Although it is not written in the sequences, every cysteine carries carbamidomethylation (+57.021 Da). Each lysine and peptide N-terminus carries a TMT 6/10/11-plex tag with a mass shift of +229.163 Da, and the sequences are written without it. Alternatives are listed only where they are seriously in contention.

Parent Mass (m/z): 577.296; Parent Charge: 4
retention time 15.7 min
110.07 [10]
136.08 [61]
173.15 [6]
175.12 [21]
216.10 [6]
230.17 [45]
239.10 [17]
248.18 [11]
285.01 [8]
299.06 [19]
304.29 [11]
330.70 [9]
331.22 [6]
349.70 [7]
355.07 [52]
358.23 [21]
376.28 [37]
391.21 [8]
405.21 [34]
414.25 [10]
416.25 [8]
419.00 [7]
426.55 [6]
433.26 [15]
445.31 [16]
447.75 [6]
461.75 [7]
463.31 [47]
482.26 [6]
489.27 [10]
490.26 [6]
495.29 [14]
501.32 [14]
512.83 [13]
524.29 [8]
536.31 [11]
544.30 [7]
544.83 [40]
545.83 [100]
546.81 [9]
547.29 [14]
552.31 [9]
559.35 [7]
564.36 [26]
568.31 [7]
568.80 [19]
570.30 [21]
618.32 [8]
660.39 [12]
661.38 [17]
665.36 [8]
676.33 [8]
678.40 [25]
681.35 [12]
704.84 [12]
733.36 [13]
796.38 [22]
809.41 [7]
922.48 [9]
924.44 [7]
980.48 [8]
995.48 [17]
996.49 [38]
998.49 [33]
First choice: QHGEQLGGGGSGGGGYNTSK
ID confidence: confident
Molecular formula: C90[13C]8H154N28[15N]2O34
Calculated monoisotopic mass: 2305.1453 Da
Backbone bonds with an ion: 15 of 19
Precursor neutral mass: 2305.155 Da
Order not shown by the fragments: G10-G13
Fragment annotation: [(136.08, "imm Y"), (463.31, "y2"), (230.17, "whole tag"), (376.28, "y1"), (405.21, "b5^2"), (564.36, "y3"), (678.40, "y4"), (358.23, "b1"), (661.38, "y4-NH3"), (445.31, "y2-H2O"), (547.29, "b9^2"), (495.29, "b2"), (733.36, "b15^2"), (704.84, "b14^2"), (681.35, "b4"), (660.39, "y4-H2O"), (110.07, "imm H"), (330.70, "y4-H2O^2"), (922.48, "b6"), (552.31, "b3"), (676.33, "b13^2"), (809.41, "b5"), (461.75, "b6^2"), (490.26, "b7^2")]

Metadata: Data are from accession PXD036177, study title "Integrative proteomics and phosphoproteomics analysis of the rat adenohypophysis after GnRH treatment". Biological source: Rattus norvegicus. Recorded for this sample: material: adenohypophysis; multiplexed conditions: negative control and GnRH (gonadorelin) treated. The proteins were cleaved with trypsin. The mass spectrometer used was Q Exactive HF, with HCD as the fragmentation method.